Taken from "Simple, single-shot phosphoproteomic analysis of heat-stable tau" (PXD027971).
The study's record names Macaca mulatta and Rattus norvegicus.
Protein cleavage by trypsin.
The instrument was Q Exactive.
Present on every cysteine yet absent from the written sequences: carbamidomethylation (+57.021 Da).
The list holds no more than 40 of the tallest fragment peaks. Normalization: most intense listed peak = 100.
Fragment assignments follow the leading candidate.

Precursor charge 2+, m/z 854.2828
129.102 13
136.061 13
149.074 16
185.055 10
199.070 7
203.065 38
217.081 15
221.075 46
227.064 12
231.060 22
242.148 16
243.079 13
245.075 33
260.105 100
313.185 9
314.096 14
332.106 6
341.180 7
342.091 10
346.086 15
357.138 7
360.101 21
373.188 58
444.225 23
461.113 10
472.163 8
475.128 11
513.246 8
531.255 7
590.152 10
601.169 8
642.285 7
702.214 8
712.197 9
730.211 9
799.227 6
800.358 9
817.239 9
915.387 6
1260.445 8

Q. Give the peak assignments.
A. 221.075 y2, 260.105 b2, 373.188 b3, 444.225 b4, 531.255 b5, 203.065 y2-H2O, 332.106 y3-H2O, 243.079 b2-NH3, 513.246 b5-H2O, 642.285 b6-H2O, 800.358 b8-H3PO4, 915.387 b9-H3PO4, 199.070 int(SE-H2O), 217.081 int(SE), 227.064 int(DE-H2O), 231.060 int(DD), 242.148 int(QL), 245.075 int(DE), 313.185 int(QLA), 342.091 int(DDE-H2O), 346.086 int(DDD), 360.101 int(DDE), 461.113 int(DDDD), 475.128 int(DDDE)

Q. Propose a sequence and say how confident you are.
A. MQLASES[+79.9663]ADDDDEDS (strong, 95%)

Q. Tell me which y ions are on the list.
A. y2.

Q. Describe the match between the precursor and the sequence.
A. theoretical_mz=854.2824; error=+0.5 ppm.

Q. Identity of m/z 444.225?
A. The identity of the m/z 444.225 peak is b4: the first 4 residues (MQLA), charge 1+.

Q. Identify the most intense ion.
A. m/z 260.105 is assigned as b2, that is, the first 2 residues (MQ), charge 1+.